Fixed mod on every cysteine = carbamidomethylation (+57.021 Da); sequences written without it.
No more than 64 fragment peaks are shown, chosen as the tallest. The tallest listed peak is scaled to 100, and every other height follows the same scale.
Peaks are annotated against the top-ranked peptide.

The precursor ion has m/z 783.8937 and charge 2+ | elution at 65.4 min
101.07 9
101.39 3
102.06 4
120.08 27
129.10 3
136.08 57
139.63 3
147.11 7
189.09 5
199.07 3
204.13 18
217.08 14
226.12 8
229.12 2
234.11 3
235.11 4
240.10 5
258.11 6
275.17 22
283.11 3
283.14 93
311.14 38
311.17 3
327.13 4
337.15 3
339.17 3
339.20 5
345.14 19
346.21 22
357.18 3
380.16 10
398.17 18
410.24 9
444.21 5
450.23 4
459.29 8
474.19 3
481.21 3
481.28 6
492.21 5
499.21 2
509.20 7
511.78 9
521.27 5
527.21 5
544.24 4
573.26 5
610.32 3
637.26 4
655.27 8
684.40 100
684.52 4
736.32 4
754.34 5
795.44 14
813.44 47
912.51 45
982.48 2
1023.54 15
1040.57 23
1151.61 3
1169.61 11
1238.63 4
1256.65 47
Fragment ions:
147.11: y1
204.13: y2
275.17: y3
346.21: y4
459.29: y5
684.40: y7
813.44: y8
912.51: y9
1040.57: y10
1169.61: y11
1256.65: y12
311.14: b2
398.17: b3
527.21: b4
655.27: b5
754.34: b6
129.10: y1-H2O
795.44: y8-H2O
1023.54: y10-NH3
511.78: y10-H2O++
1151.61: y11-H2O
1238.63: y12-H2O
380.16: b3-H2O
509.20: b4-H2O
637.26: b5-H2O
736.32: b6-H2O
283.14: a2
499.21: a4
189.09: internal SE-CO
199.07: internal SE-H2O
217.08: internal SE
226.12: internal PQ
229.12: internal VE
235.11: internal FS
240.10: internal EQ-H2O
258.11: internal EQ
327.13: internal SEQ-H2O
339.17: internal EQV-H2O
339.20: internal PQL
345.14: internal SEQ
357.18: internal EQV
410.24: internal PQLA
444.21: internal SEQV
481.28: internal PQLAA
492.21: internal FSEQ
101.07: Imm-Q
102.06: Imm-E
120.08: Imm-F
136.08: Imm-Y
Putative IDs:
* YFSEQVEPQLAAGK - 99%
Calculated monoisotopic mass: 1565.7726 Da | Error: +0.2 ppm | Share of listed intensity explained: 94% | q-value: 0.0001 | Protein: phosphoglycerate mutase (2,3-diphosphoglycerate-dependent) (AXG93_4170s1030, A0A176VMV5) | Residues: 253-266 | Taxon: Marchantia polymorpha | Precursor neutral mass: 1565.773 Da | Residues whose order the peaks leave open: Y1-F2, P8-Q9

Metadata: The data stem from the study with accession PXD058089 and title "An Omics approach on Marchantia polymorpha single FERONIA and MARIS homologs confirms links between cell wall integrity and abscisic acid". The sample analysed here came from Marchantia polymorpha. The sample: run type: fraction series; material: thallus with rhizoids; pooled conditions: Tak-1, Tak-2, Mpfer-1, Mpmri-1; extract: strong cation exchange fractionation; fraction: SCX fraction 5. The enzyme used for digestion was trypsin. The spectra come from Q Exactive Plus, and fragmentation was by HCD.